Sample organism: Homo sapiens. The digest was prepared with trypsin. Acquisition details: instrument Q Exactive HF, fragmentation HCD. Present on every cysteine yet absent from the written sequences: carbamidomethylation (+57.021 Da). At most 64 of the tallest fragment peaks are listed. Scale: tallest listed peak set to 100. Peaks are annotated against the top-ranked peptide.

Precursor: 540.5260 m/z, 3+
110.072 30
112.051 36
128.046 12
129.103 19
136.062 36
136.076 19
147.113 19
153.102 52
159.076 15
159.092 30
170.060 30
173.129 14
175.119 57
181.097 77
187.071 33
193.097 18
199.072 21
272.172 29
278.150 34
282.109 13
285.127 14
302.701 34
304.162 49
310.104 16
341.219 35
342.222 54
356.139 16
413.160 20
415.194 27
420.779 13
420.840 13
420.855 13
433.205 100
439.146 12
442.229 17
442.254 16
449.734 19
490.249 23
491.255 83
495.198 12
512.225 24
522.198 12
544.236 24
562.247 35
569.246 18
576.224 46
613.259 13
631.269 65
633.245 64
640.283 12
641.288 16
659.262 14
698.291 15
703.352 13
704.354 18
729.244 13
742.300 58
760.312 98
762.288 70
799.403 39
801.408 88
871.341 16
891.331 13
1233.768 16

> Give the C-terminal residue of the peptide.
Residue: arginine (R).

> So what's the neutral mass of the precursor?
From (m/z − 1.00728) × 3 we get 1618.556 Da.

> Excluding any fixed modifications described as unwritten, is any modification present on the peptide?
Yes, as follows: oxidation on M1 and phosphorylation on S9.

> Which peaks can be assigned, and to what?
110.072 = imm. H | 136.076 = imm. Y | 175.119 = y1 | 304.162 = y2 | 356.139 = b3 | 413.160 = b4 | 415.194 = y3-H2O | 433.205 = y3 | 512.225 = b5-CH4SO | 544.236 = y4-H2O | 562.247 = y4 | 569.246 = b6-CH4SO | 576.224 = b5 | 631.269 = y5-H3PO4 | 633.245 = b6 | 698.291 = b7-CH4SO | 729.244 = y5 | 760.312 = y6-H3PO4 | 762.288 = b7 | 891.331 = b8

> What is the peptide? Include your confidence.
M[Oxidation]AHGYGEES[Phospho]EEER
Probability: 0.99
Runners-up: nothing close

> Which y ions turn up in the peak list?
y1, y2, y3, y4 and y5.